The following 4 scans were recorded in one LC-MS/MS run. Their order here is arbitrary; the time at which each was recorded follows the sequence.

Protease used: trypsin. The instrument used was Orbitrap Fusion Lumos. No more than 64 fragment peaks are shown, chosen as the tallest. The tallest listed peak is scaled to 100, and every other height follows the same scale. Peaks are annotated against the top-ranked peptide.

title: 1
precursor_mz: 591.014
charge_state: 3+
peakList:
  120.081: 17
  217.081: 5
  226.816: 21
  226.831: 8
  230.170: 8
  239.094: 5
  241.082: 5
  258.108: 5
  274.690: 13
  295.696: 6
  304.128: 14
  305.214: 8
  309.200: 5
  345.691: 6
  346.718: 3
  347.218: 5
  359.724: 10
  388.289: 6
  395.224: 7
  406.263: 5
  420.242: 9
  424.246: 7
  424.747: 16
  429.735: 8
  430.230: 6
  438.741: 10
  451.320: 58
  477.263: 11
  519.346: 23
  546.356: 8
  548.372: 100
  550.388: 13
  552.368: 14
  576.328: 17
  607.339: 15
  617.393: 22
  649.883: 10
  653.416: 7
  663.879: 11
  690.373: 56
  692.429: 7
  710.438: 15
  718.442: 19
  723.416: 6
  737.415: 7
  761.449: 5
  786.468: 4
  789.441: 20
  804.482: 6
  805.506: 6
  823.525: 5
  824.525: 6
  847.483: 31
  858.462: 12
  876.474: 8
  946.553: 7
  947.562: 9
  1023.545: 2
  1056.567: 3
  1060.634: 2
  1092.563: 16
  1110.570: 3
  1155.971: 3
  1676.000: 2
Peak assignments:
- y1, 451.320
- y2, 548.372
- y2 2+, 274.690
- b1, 420.242
- b2, 477.263
- b3, 576.328
- b4, 690.373
- b5, 789.441
- b6, 876.474
- b7, 1023.545
- b8, 1110.570
- b6-H2O, 858.462
- b8-H2O, 1092.563
- a5, 761.449
- immonium F, 120.081
- cleaved tag, 305.214
Proposed peptide: (+304.21)-N(+0.98)GVNVSFSIPK(+304.21)
How sure: near certain, 99%
Elution time: 74.9 minutes

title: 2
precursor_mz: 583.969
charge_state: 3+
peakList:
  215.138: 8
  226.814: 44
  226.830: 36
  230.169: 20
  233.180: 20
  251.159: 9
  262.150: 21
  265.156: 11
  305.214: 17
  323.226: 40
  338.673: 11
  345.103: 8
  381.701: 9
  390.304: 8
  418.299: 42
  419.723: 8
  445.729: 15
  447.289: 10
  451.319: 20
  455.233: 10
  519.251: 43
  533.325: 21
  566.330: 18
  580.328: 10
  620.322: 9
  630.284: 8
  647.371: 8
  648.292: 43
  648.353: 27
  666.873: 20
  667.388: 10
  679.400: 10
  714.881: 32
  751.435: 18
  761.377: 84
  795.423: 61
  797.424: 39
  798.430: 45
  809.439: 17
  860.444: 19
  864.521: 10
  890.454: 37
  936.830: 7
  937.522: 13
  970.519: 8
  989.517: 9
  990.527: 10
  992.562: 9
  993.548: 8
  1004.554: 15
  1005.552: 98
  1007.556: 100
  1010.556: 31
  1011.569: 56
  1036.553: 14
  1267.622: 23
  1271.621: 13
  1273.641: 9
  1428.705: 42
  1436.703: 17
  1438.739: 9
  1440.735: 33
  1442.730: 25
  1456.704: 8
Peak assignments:
- y2, 262.150
- y5, 519.251
- y6, 648.292
- y7, 761.377
- y8, 860.444
- b1, 418.299
- b2, 533.325
- b3, 648.353
- b5, 890.454
- b6, 989.517
- y6-H2O, 630.284
- a1, 390.304
- int N(+0.98)DN, 345.103
- cleaved tag, 305.214
- b6 isotope, 990.527
Proposed peptide: (+304.21)-IN(+0.98)DNQVIEGAESR
How sure: near certain, 98%
Elution time: 53.7 minutes

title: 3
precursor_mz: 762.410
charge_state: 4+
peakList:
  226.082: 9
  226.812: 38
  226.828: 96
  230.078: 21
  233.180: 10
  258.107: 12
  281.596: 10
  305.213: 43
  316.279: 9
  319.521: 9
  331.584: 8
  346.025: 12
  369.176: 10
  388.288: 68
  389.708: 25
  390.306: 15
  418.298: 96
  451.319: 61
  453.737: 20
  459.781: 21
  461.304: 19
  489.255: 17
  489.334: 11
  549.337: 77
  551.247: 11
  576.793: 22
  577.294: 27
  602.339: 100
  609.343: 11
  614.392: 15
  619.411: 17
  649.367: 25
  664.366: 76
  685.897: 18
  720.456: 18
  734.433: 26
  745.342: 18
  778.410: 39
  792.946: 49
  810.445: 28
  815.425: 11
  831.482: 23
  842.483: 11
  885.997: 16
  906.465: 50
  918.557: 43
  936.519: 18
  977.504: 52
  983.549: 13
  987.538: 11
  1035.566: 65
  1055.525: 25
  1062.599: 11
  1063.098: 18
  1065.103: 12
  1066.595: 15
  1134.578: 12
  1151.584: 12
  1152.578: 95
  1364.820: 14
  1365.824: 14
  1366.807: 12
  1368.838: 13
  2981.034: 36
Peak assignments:
- y5, 602.339
- y10, 1055.525
- y11, 1152.578
- y11 2+, 576.793
- y12 2+, 792.946
- y13 2+, 842.483
- y14 2+, 885.997
- y15 2+, 936.519
- y17 2+, 1035.566
- b1, 418.298
- b2, 549.337
- b3, 664.366
- b4, 778.410
- b5, 906.465
- b6, 977.504
- y11-H2O, 1134.578
- a1, 390.306
- int DN, 230.078
- int PPSGPN(+0.98), 551.247
- int SVK(+304.21), 619.411
- int TSVK(+304.21), 720.456
- int PTTSVK(+304.21), 918.557
- cleaved tag, 305.213
- y11 2+ isotope, 577.294
Proposed peptide: (+304.21)-LMDNQAPTTSVK(+304.21)PPSGPN(+0.98)GAWLR
How sure: very likely, 95%
Elution time: 72.0 minutes

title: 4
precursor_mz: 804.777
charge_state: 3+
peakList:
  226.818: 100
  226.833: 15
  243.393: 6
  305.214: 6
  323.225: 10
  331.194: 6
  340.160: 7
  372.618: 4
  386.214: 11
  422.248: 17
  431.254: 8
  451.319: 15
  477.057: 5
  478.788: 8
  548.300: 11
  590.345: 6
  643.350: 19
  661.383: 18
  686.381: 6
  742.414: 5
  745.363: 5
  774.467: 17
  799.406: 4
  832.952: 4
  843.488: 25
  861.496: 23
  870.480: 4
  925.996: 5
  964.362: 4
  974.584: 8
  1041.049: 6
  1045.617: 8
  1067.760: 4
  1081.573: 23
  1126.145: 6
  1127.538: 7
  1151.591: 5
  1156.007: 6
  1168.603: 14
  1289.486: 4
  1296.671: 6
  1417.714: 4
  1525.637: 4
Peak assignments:
- y3, 386.214
- y6, 643.350
- y7, 742.414
- y8, 870.480
- y10, 1081.573
- y11, 1168.603
- y12, 1296.671
- b2, 548.300
- b3, 661.383
- b4, 774.467
- b5, 861.496
- b6, 974.584
- b7, 1045.617
- y11-NH3, 1151.591
- b5-H2O, 843.488
- int PNQ, 340.160
- cleaved tag, 305.214
Proposed peptide: (+304.21)-NELLSLAAQSPNQVTGVRPN
How sure: near certain, 99%
Elution time: 74.8 minutes